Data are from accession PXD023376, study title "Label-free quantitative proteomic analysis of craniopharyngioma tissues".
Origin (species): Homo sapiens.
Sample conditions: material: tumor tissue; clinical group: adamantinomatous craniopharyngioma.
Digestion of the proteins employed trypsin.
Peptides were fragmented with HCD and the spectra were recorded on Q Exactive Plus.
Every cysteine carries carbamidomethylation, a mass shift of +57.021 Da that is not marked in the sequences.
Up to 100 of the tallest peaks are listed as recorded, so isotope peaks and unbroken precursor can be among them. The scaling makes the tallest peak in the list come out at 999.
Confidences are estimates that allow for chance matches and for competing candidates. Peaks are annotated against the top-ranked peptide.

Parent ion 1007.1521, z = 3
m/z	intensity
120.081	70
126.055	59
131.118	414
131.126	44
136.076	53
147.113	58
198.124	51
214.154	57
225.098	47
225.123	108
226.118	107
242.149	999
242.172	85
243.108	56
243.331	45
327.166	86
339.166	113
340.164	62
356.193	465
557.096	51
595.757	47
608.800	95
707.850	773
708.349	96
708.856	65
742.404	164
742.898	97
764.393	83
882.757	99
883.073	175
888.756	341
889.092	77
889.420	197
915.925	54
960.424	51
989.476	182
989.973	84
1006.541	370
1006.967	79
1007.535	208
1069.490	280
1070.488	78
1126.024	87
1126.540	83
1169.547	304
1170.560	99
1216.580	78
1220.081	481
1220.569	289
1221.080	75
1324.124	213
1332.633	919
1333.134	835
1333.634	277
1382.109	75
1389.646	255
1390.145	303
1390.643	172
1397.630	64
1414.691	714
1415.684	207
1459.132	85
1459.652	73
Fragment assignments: y1 +K = 147.11, y10 = 1216.58, y10++ = 608.80, y12 +PT = 1414.69, y12++ = 707.85, y13++ +I = 764.39, y17++ = 989.48, y18++ +C = 1069.49, y19++ +L = 1126.02, y20++ +S = 1169.55, y21++ +T = 1220.08, y23++ +PQ = 1332.63, y23+++ = 888.76, y24++ +N = 1389.65, b2 +LQ = 242.15, b3 +N = 356.19, y23-NH3++ = 1324.12, b2-NH3 = 225.12, b3-NH3 = 339.17, a2 = 214.15, int(PQ-CO) = 198.12, int(PQ) = 226.12, int(QN) = 243.11, int(PQT) = 327.17, Imm-F = 120.08, y12++ M+1 = 708.35, y12++ M+2 = 708.86, y23+++ M+1 = 889.09, y23+++ M+2 = 889.42, y17++ M+1 = 989.97, y23++ M+1 = 1333.13, y23++ M+2 = 1333.63, y24++ M+1 = 1390.15, y24++ M+2 = 1390.64, y12 M+1 = 1415.68
Possible identities:
* LQNPQTSLCFSESIPTPSNREETQQK | 90%
Calculated mass: 3018.4353 Da | Error: -0.3 ppm | Matched intensity: 75% | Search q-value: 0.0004 | Specificity: one end was not made by the enzyme